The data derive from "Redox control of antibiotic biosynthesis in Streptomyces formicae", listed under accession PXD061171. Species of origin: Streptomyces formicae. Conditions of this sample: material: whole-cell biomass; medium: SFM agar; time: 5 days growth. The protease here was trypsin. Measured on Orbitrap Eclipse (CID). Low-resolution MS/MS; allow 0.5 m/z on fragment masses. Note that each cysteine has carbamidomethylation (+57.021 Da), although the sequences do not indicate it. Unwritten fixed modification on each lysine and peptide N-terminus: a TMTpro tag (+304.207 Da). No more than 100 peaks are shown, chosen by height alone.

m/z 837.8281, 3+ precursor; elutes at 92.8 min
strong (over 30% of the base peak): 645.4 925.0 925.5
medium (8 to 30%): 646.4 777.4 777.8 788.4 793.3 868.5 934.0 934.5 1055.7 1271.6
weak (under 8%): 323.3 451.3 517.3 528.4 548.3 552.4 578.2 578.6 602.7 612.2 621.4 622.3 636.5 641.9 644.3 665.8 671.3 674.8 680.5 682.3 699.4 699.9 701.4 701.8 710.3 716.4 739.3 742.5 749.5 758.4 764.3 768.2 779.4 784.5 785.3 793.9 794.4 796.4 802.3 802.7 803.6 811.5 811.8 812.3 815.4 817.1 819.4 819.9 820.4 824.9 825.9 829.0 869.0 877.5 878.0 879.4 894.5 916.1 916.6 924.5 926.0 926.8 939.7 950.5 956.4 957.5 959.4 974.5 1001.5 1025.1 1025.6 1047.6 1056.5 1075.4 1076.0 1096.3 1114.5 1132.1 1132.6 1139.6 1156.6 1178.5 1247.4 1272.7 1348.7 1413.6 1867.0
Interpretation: GPALVDVVTDPNALSIPPK
Posterior probability: 99%
Modifications: only the fixed ones | Molecular formula: C102[13C]14H193N23[15N]4O33 | Calculated mass: 2510.4605 Da | Error: +0.8 ppm | Intensity explained: 46% | Cleavages seen: 9 of 18 | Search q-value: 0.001
Fragment matches: 645.4 is y3+, 925.0 is b16-H2O++, 777.4 is b13++, 646.4 is y3+ M+1, 868.5 is b15-H2O++, 934.0 is b16++, 1271.6 is b10+, 1055.7 is b8+, 323.3 is y3++, 1272.7 is b10+ M+1, 451.3 is y1+, 758.4 is y4+, 1076.0 is y18++, 548.3 is y2+, 742.5 is b5+